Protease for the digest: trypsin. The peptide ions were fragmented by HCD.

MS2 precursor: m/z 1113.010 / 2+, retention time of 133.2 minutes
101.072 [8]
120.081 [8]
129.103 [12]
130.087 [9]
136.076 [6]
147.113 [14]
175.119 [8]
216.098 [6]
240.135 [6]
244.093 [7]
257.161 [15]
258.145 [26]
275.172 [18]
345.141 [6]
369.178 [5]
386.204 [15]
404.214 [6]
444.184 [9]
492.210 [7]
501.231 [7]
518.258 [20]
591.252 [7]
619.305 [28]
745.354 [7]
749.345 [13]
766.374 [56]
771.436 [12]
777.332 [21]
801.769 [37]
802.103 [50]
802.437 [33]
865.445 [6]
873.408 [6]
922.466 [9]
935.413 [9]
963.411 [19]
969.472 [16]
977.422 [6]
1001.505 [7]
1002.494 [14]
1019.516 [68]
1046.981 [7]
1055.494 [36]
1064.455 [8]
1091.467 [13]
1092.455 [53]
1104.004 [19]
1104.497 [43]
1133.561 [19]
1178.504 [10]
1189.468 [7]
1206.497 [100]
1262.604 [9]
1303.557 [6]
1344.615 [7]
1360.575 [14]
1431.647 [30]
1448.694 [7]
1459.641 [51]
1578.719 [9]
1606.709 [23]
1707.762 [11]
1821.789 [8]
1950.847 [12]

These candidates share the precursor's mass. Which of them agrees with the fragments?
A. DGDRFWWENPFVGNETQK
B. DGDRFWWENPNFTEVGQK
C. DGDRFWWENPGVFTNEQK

Selected: C, DGDRFWWENPGVFTNEQK.

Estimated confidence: 99%
Peak assignments: 1206.497 = b9; 1019.516 = y9; 766.374 = y6; 1092.455 = b8; 1459.641 = b12; 1104.497 = p-17^2; 1055.494 = y17^2; 1431.647 = y12-17; 619.305 = y5; 258.145 = y2-17; 1606.709 = b13; 777.332 = b6; 518.258 = y4; 963.411 = b7; 1133.561 = y10; 1104.004 = p-18^2; 275.172 = y2; 969.472 = y15^2; 386.204 = y3-18; 257.161 = y2-18; 1360.575 = b11; 147.113 = y1; 1002.494 = y9-17; 749.345 = y6-17; 129.103 = y1-18; 1950.847 = b16; 1707.762 = b14; 1178.504 = a9; 444.184 = b4; 1578.719 = a13; 130.087 = y1-17; 1262.604 = y11; 922.466 = y8; 935.413 = a7; 120.081 = F immonium; 101.072 = Q immonium; 1064.455 = a8; 1821.789 = b15; 1448.694 = y12; 1001.505 = y9-18; 244.093 = int(EN); 492.210 = int(FTNE); 591.252 = b5; 1046.981 = y17-17^2; 501.231 = y4-17; 1189.468 = b9-17; 404.214 = y3; 216.098 = int(TN); 1303.557 = b10; 345.141 = int(TNE); 865.445 = y7